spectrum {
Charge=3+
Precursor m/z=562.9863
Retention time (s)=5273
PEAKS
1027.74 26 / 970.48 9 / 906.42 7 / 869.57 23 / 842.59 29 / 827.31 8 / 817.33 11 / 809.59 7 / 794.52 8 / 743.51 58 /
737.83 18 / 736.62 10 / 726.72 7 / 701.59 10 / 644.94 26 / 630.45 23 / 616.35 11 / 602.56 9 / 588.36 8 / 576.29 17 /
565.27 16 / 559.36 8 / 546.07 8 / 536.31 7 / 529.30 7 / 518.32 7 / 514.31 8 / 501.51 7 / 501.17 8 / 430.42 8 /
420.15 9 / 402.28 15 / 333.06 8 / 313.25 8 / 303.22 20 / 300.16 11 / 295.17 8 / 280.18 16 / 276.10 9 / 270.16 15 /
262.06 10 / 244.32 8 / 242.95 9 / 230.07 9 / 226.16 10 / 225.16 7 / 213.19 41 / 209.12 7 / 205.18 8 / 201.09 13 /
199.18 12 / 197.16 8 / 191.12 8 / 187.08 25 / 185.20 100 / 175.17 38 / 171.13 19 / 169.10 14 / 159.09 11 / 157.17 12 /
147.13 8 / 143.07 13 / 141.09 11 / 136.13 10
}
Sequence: VLGEGGFGQVLEVVKR (50%) / VLGEGGFGQVIEVVKR (50%)
Precursor neutral mass: 1685.937 Da
Fragment assignments (first sequence): 157.17 -> y1-18, 175.17 -> y1, 185.20 -> a2, 213.19 -> b2, 270.16 -> b3, 303.22 -> y2, 402.28 -> y3, 501.51 -> y4, 514.31 -> y9(2+), 529.30 -> b11(2+), 616.35 -> y11(2+), 630.45 -> y5, 644.94 -> y12(2+), 737.83 -> y14(2+), 743.51 -> y6, 794.52 -> y15(2+), 842.59 -> y7, 1027.74 -> y9

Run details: Biological source: Prymnesium parvum. The digestion used trypsin. Run on Orbitrap Fusion, fragmented with HCD. Low-resolution MS/MS; allow 0.5 m/z on fragment masses.